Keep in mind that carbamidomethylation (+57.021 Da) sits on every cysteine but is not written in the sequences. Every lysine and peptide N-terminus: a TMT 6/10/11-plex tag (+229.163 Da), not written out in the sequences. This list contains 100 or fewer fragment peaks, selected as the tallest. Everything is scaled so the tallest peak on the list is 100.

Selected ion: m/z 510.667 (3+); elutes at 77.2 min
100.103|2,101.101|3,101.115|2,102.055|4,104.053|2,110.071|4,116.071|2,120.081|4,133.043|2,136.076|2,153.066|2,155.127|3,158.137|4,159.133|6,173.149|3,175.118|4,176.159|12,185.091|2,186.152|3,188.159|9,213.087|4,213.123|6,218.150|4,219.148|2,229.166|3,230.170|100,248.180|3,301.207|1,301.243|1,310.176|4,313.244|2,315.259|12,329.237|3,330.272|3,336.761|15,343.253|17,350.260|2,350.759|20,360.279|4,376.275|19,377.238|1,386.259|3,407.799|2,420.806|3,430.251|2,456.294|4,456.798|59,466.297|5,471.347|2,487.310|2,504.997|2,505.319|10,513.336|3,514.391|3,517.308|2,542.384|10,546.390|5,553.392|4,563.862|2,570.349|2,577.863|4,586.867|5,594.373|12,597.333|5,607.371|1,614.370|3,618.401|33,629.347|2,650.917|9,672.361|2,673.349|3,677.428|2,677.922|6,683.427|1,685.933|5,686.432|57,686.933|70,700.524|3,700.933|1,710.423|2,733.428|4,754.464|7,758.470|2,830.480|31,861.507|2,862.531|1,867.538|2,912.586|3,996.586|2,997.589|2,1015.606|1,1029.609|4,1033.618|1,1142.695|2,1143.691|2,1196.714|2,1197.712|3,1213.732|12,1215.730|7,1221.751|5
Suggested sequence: LKPDLEK
Conf.: 0.99
Not ruled out: nothing close
Modified residues: only the fixed ones
Calculated mass: 1528.9797 Da
Share of listed intensity explained: 45%
Backbone bonds with an ion: 6 of 6
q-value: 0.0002
Observed mass: 1528.979 Da
Residues the ladder does not order: none
Annotated peaks: y1 = 376.275 | y2 = 505.319 | y3 = 618.401 | y4 = 733.428 | y5 = 830.480 | y6++ = 594.373 | b1 = 343.253 | b2++ = 350.759 | b4 = 912.586 | b4++ = 456.798 | b5++ = 513.336 | b6++ = 577.863 | y2-H2O = 487.310 | a1 = 315.259 | KPDL internal = 683.427 | imm(E) = 102.055 | intact tag = 230.170

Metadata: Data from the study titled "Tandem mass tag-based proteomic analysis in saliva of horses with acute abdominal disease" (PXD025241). Derived from Equus caballus. The study asks how the salivary proteome of horses changes with acute abdominal disease, to find possible biomarkers. Saliva from diseased horses and healthy horses was labelled with TMT 6-plex and run in multiplexed sets, each containing a pooled internal standard. The sample: material: saliva; mixed conditions: acute abdominal disease and healthy horses with pooled internal standard. The digestion used trypsin. The instrument used was Q Exactive Plus.